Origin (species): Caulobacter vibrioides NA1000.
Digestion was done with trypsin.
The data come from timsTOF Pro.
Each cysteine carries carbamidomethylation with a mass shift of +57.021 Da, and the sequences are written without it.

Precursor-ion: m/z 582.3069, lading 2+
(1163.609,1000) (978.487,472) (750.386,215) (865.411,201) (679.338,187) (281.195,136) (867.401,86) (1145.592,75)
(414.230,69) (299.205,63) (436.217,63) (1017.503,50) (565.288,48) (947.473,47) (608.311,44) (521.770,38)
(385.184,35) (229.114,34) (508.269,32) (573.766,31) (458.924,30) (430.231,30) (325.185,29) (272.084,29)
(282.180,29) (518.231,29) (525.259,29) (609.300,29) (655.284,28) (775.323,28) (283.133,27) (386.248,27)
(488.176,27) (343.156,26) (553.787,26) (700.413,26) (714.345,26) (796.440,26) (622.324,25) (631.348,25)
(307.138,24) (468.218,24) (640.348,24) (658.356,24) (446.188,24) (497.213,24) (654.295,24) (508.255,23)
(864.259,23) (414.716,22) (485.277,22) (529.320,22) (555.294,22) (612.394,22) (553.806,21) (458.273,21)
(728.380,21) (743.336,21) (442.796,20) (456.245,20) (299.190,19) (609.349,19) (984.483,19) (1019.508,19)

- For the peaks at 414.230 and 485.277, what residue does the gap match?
  They sit 71.047 apart, and that matches alanine (A) (residue mass 71.037).

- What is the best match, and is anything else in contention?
  GKLDAATASMAK
Assignment confidence: very strong

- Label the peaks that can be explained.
    436.217 y4
  608.311 y6
  679.338 y7
  750.386 y8
  865.411 y9
  978.487 y10
  553.806 y11^2+
  299.205 b3
  414.230 b4
  485.277 b5
  728.380 b8
  1017.503 b11
  281.195 b3-18
  282.180 b3-17
  1163.609 precursor